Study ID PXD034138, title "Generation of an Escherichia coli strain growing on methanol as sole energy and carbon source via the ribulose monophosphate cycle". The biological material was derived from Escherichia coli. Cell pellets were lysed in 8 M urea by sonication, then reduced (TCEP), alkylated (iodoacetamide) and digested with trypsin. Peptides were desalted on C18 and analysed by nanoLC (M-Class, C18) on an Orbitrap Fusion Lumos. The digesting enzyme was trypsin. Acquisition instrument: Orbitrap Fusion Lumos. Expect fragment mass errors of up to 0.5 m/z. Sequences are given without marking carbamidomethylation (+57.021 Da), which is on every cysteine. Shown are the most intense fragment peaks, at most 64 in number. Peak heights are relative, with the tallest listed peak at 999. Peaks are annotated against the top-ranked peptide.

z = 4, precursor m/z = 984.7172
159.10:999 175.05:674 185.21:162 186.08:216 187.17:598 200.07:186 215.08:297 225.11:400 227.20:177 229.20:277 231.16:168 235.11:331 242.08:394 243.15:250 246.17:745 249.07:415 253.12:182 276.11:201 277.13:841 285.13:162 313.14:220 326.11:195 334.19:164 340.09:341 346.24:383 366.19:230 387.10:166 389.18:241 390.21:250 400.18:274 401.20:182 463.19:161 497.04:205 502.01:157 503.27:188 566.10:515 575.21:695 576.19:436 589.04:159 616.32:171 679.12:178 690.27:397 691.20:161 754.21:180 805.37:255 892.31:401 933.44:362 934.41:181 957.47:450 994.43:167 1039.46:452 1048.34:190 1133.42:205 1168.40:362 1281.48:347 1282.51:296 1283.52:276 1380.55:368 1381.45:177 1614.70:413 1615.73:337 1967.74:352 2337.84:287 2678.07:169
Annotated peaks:
159.10 → a2
246.17 → y2
575.21 → y5
175.05 → y1
187.17 → b2
1039.46 → y9
1614.70 → b27-H2O++
892.31 → y8
690.27 → y6
1380.55 → y12
1168.40 → y10
933.44 → b8
1281.48 → y11
1282.51 → y11 isotope
805.37 → b7 or y7
1048.34 → b17++ or y18-H2O++
934.41 → b8 isotope
1381.45 → y12 isotope
334.19 → b3
463.19 → b4
691.20 → y6 isotope
Best candidate: SVFELTQQHHHDHLICLDCGKVIEFSDDSIEAR [99%]
Theoretical neutral mass: 3934.8367 Da
Explained intensity: 42%
Bonds covered: 13 of 32
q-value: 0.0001
Organism: Escherichia coli
Observed mass: 3934.840 Da